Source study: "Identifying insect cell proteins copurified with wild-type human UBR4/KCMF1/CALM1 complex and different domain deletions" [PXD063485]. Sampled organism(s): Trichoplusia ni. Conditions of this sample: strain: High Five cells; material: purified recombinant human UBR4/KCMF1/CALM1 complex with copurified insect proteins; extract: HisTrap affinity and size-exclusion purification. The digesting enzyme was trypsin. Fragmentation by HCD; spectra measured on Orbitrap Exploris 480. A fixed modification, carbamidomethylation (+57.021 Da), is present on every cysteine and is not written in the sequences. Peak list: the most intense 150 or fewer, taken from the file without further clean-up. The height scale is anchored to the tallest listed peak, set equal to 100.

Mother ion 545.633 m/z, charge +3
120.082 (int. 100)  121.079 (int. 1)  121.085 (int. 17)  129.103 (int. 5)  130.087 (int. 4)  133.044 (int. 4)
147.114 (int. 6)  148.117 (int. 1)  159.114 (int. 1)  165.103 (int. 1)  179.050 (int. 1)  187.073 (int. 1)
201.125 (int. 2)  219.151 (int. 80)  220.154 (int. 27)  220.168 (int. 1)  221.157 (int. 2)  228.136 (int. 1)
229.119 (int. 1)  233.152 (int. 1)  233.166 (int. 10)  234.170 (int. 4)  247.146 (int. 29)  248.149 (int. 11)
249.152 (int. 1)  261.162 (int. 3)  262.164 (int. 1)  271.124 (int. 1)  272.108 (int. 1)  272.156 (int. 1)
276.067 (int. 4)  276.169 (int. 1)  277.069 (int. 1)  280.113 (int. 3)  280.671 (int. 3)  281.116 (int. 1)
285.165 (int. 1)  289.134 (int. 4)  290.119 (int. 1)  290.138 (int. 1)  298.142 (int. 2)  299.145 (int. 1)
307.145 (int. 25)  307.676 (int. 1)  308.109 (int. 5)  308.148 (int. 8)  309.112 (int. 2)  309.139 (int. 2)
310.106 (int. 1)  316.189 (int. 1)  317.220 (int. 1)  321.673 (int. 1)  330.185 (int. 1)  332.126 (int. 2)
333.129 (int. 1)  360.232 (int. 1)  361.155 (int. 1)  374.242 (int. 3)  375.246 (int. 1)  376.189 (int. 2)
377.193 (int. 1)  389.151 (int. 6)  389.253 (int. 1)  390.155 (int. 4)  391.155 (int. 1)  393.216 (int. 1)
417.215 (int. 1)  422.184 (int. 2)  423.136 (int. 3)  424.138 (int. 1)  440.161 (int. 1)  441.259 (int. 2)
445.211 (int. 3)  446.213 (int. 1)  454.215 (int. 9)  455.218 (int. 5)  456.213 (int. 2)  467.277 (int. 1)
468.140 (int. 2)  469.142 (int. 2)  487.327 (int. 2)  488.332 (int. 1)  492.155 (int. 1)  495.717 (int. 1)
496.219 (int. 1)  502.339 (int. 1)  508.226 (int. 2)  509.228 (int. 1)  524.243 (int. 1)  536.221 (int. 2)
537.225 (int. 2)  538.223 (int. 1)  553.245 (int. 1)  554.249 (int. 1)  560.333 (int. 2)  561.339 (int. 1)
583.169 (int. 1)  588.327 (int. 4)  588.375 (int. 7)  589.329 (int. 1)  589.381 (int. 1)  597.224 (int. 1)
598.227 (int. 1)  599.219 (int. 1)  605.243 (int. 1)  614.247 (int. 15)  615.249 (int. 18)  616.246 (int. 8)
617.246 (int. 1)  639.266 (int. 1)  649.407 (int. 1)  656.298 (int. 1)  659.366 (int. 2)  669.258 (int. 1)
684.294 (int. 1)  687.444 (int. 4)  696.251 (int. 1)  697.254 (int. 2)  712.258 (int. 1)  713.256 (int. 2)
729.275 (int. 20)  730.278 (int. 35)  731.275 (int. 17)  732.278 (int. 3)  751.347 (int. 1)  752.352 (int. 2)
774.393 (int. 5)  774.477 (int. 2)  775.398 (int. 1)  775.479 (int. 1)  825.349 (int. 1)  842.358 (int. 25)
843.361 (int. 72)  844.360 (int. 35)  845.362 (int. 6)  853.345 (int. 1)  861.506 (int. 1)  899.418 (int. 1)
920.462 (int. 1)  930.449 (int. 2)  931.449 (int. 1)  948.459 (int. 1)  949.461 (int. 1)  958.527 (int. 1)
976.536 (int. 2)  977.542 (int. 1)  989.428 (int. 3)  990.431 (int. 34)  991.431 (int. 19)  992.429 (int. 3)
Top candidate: GRLNFADSSVTLGGIK (firm, 99%)
Calculated monoisotopic mass: 1633.8788 Da; Bonds covered: 11 of 15; From protein: glutamine--fructose-6-phosphate transaminase (isomerizing) (LOC113492741, A0A7E5VD55); Location: 335-350; Protein's organism: Trichoplusia ni
Peak labels: 120.082 imm. F, 121.085 imm. F M+1, 129.103 y1-H2O, 130.087 y1-NH3, 147.114 y1, 148.117 y1 M+1, 159.114 y3^2+, 228.136 LGG internal, 317.220 y3, 321.673 b6-NH3^2+, 330.185 b6^2+, 374.242 y4, 375.246 y4 M+1, 441.259 b4, 487.327 y5, 488.332 y5 M+1, 560.333 a5, 561.339 a5 M+1, 588.327 b5, 588.375 y6, 589.329 b5 M+1, 589.381 y6 M+1, 659.366 b6, 687.444 y7, 774.393 b7, 774.477 y8, 775.398 b7 M+1, 775.479 y8 M+1, 861.506 y9, 920.462 a9, 930.449 b9-H2O, 931.449 b9-H2O M+1, 948.459 b9, 949.461 b9 M+1, 958.527 y10-H2O, 976.536 y10, 977.542 y10 M+1